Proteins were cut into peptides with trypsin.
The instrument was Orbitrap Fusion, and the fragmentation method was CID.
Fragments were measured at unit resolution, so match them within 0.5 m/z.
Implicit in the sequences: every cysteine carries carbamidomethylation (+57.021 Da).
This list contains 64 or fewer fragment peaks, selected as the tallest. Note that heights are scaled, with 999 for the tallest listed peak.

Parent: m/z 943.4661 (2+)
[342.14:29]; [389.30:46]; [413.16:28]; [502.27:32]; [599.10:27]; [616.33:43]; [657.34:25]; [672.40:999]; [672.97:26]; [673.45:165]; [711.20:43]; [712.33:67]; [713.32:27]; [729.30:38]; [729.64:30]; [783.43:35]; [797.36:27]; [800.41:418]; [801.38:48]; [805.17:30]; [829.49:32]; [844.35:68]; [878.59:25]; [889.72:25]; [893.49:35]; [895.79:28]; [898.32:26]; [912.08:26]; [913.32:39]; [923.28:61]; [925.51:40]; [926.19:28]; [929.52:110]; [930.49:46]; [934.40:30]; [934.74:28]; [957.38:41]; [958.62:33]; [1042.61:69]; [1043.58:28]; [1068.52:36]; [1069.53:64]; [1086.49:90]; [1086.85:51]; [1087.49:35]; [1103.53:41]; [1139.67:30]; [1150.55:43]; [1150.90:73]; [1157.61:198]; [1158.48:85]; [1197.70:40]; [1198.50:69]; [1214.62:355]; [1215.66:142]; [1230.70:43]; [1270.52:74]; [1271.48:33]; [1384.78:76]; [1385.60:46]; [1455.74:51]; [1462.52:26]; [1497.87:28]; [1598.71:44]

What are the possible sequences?
EVMAANLDLEQPGETLR
Reliability: confident

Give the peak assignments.
ion	m/z
y6	672.40
y7	800.41
b11	1214.62
y10	1157.61
b11 13C	1215.66
y8	929.52
b10	1086.49
y10 13C	1158.48
y12	1384.78
y9	1042.61
b8	844.35
b7-NH3	712.33
b10-NH3	1069.53
y13	1455.74
y7 13C	801.38
y12 13C	1385.60
y8 13C	930.49
y3	389.30
b15	1598.71
b6	616.33
b9	957.38
b7	729.30
b10-H2O	1068.52
y7-NH3	783.43
y15^2	829.49
b5	502.27
y10-H2O	1139.67
b3-H2O	342.14
b4-H2O	413.16
y9 13C	1043.58
b7-NH3 13C	713.32

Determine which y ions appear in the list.
y3, y6, y7, y8, y9, y10, y12, y13 and y15.